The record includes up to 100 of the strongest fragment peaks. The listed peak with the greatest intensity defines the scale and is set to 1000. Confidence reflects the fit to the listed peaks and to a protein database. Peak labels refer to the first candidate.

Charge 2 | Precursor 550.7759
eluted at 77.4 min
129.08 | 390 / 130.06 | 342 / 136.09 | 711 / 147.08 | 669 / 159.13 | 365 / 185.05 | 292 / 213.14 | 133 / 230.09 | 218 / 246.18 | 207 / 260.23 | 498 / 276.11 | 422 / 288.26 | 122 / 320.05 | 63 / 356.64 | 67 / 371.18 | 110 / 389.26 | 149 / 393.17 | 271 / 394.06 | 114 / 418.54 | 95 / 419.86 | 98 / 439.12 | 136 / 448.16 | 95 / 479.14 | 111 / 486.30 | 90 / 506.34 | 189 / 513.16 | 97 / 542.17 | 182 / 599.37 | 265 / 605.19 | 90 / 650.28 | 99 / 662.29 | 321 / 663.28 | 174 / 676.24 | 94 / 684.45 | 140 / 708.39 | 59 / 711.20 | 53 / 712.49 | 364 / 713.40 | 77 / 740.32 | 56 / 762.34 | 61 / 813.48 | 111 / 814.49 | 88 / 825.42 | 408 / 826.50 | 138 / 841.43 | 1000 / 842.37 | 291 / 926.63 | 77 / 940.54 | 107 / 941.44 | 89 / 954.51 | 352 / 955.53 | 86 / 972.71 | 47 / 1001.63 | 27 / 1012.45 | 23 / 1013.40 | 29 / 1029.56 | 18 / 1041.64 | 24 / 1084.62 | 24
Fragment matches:
* 136.09 = immonium Y
* 147.08 = y1
* 276.11 = b2
* 825.42 = y7
* 129.08 = y1-H2O
* 954.51 = b8
* 662.29 = y6
* 393.17 = y3
* 246.18 = y2
* 506.34 = y4
* 663.28 = y6 13C
* 826.50 = y7 13C
* 439.12 = b3
* 940.54 = y8
* 955.53 = b8 13C
* 708.39 = b6
Peptide candidates:
#1 C[Carbamidomethyl]DYGVIFVK [almost certain]
Molecular formula: C51H77N11O14S
Precursor error: +0.0 ppm
Share of listed intensity explained: 42%
Backbone bonds with an ion: 7 of 8
Taxon: Danio rerio
Precursor neutral mass: 1099.537 Da
Residues the ladder does not order: G4-V5

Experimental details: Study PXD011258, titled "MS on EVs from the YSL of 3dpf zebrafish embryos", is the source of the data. Sample: Danio rerio. Experimental condition: material: extracellular vesicles. The proteins had been digested by trypsin. Spectra were recorded on LTQ Orbitrap using HCD fragmentation. Low-resolution MS/MS; allow 0.5 m/z on fragment masses.